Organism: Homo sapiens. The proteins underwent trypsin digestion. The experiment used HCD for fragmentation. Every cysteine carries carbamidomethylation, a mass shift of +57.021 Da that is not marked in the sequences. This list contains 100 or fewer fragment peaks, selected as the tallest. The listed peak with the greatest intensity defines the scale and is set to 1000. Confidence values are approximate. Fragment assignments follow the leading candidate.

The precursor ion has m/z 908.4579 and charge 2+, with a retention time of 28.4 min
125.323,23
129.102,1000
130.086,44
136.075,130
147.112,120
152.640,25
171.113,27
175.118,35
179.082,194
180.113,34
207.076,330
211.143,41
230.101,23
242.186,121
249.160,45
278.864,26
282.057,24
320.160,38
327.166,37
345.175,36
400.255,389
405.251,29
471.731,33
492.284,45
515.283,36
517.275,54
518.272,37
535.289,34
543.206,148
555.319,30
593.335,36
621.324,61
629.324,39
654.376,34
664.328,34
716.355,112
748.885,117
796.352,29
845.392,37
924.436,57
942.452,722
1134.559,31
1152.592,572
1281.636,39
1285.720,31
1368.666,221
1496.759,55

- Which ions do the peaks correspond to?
  y1-H2O 129.102
y9 942.452
y11 1152.592
y4 400.255
b1 207.076
y13 1368.666
a1 179.082
int PESND 543.206
Imm-Y 136.075
int LK 242.186
y1 147.112
y14 2+ 748.885
y7 716.355
y9-H2O 924.436
y14 1496.759
b4-H2O 517.275
y1-NH3 130.086
int PI 211.143
y6 629.324
y12 1281.636
b2 320.160
int KSE-H2O 327.166
y8 845.392
y5 515.283
int KSE 345.175
b4 535.289
b5 664.328
y9 2+ 471.731

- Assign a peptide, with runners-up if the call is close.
  (+43.01)-YLKSEPIPESNDGPVK
Confidence: confident
Also possible: nothing close

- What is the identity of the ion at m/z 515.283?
  The signal at m/z 515.283 corresponds to y5, namely the last 5 residues (DGPVK), charge 1+.

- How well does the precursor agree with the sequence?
  Using the theoretical m/z of 908.4598, one obtains an error of -2.1 ppm.

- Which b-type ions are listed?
  b1, b2, b4 and b5.